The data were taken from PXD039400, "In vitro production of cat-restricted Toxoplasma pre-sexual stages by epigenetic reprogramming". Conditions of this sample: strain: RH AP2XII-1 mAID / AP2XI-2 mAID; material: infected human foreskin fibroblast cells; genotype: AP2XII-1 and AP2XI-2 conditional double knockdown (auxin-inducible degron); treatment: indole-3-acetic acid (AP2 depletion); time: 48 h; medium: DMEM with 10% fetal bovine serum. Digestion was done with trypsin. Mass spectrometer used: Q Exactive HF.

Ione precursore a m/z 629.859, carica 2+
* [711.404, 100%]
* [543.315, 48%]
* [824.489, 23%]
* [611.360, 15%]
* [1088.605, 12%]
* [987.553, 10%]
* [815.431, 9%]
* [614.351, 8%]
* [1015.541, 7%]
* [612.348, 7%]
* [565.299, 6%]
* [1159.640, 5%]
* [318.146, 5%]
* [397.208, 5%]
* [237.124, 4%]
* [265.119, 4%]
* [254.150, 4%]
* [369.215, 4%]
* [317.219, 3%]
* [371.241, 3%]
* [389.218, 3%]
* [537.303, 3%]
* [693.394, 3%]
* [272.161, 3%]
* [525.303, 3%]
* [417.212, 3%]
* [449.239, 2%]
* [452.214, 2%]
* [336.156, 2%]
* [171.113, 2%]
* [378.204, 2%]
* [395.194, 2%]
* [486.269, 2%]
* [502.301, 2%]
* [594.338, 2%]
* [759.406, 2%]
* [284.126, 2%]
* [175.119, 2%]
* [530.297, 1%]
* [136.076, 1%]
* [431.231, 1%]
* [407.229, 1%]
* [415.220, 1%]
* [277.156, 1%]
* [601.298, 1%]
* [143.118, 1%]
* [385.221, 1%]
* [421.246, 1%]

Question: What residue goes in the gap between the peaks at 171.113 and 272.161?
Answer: That is a gap of 101.048, so it matches threonine (T) (residue mass 101.048).

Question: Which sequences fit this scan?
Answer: VATYLPAPEGLK - 0.99

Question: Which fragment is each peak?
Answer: 136.076 [immonium Y]; 143.118 [a(2)]; 171.113 [b(2)]; 237.124 [int TY-CO]; 254.150 [b(3)-H2O]; 265.119 [int TY]; 272.161 [b(3)]; 277.156 [int YL]; 284.126 [int PEG]; 317.219 [y(3)]; 318.146 [int ATY-H2O]; 336.156 [int ATY]; 378.204 [int TYL]; 395.194 [int PAPE]; 397.208 [int PEGL]; 417.212 [b(4)-H2O]; 449.239 [int ATYL]; 452.214 [int PAPEG]; 525.303 [y(5)-H2O]; 530.297 [b(5)-H2O]; 543.315 [y(5)]; 565.299 [int PAPEGL]; 614.351 [y(6)]; 693.394 [y(7)-H2O]; 711.404 [y(7)]; 824.489 [y(8)]; 987.553 [y(9)]; 1088.605 [y(10)]; 1159.640 [y(11)]

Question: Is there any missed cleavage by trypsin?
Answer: The peptide contains none.

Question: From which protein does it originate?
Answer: Tenascin (TNC, P24821, Homo sapiens), residues 708 to 719.

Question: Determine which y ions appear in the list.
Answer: y3, y5, y6, y7, y8, y9, y10 and y11.